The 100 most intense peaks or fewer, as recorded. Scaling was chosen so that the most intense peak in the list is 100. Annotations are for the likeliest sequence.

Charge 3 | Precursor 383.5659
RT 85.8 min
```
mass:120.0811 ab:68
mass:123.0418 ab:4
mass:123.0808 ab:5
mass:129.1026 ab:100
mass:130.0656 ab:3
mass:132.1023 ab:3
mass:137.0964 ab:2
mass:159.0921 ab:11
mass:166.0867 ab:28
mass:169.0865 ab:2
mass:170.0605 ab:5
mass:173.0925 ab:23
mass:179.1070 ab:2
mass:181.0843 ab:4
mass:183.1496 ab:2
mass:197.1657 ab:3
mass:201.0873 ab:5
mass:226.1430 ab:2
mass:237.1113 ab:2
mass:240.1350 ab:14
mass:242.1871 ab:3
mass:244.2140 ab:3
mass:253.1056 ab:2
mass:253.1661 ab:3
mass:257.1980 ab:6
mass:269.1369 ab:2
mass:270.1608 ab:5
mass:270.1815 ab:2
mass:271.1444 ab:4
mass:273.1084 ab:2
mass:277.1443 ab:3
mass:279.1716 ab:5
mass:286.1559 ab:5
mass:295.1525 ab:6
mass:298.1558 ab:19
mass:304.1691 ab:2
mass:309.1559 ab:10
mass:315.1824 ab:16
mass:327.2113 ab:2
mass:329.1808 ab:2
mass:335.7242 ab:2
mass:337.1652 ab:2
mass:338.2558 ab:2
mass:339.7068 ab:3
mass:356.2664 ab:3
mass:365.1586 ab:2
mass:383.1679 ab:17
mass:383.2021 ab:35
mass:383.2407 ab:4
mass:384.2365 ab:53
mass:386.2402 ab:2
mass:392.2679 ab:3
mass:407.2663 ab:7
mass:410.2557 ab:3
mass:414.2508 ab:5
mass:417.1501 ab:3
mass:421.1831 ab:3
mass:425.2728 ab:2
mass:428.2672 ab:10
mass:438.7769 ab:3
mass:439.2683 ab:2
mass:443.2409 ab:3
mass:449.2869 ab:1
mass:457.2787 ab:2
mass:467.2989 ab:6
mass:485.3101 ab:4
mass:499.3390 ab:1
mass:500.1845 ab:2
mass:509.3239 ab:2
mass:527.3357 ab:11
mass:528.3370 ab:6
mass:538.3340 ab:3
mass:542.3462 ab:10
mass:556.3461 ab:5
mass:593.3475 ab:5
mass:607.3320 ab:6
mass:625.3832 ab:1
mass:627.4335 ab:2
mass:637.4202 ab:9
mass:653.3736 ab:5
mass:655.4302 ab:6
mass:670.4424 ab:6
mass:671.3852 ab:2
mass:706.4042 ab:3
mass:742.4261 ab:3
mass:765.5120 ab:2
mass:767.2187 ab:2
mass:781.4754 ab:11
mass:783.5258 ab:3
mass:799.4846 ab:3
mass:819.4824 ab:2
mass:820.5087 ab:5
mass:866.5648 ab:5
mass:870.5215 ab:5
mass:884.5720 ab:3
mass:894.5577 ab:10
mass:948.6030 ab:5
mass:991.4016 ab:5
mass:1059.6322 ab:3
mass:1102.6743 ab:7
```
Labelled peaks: 166.0867 is y1 +F, 279.1716 is y2 +I, 407.2663 is y3 +K, 593.3475 is y4 +W, 820.5087 is y6 +KV, 948.6030 is y7 +K, 201.0873 is b2 +AE, 329.1808 is b3 +K, 457.2787 is b4 +K, 556.3461 is b5 +V, 742.4261 is b6 +W, 870.5215 is b7 +K, 1059.6322 is y8-H2O, 439.2683 is b4-H2O, 538.3340 is b5-H2O, 270.1608 is b5-NH3(2+), 173.0925 is a2, 356.2664 is KKV internal, 386.2402 is EKK internal, 414.2508 is KVW internal, 428.2672 is WKI internal, 485.3101 is EKKV internal, 527.3357 is VWKI internal, 542.3462 is KKVW internal, 120.0811 is immonium F, 159.0921 is immonium W, 528.3370 is VWKI internal M+1
First choice: AEKKVWKIF
Est. probability: 0.99
Lower-ranked matches: none close
Chemical formula: C57H89N13O12
Share of listed intensity explained: 33%
Backbone bonds with an ion: 7 of 8
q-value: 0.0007
Source protein: Probable serine carboxypeptidase CPVL (CPVL, Q9H3G5)
Position in protein: 414-422
Neutral mass: 1147.676 Da

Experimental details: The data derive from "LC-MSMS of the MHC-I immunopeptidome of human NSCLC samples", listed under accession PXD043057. Biological source: Homo sapiens. Conditions of this sample: material: lung tumor tissue; clinical group: non-small cell lung carcinoma; extract: MHC class I immunoprecipitation (W6/32), eluted peptides. No protease was used to prepare these peptides. Instrument: orbitrap.